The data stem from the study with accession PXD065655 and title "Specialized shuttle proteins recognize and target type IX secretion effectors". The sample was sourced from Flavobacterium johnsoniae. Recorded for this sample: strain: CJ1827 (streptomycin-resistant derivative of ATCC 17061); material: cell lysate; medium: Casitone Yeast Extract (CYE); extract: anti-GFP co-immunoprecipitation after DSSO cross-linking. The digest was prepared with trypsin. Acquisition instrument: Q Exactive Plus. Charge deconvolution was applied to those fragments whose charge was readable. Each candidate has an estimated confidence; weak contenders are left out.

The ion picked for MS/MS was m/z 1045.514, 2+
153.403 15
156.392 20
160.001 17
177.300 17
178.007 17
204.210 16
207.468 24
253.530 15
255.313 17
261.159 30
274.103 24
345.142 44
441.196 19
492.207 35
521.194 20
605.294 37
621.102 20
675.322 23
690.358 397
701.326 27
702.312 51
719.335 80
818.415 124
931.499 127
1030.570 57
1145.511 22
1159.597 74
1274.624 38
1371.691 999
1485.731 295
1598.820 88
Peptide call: ATGDFLNPDEVLQPEFAAR, near certain, 99%
Elemental formula: C93H140N24O31; Calculated mass: 2089.0116 Da; Matched intensity: 89%; Bonds covered: 9 of 18; Measured neutral mass: 2089.013 Da; Termini: one end was not made by the enzyme; Order not shown by the fragments: A1-D4, D9-E10, P14-R19
Ions assigned:
- 261.159: internal-FL
- 274.103: internal-TGD
- 345.142: b4
- 441.196: internal-PDEV
- 492.207: b5
- 605.294: b6
- 690.358: y6
- 701.326: b7-H2O
- 702.312: b7-NH3
- 719.335: b7
- 818.415: y7
- 931.499: y8
- 1030.570: y9
- 1274.624: y11
- 1371.691: y12
- 1485.731: y13
- 1598.820: y14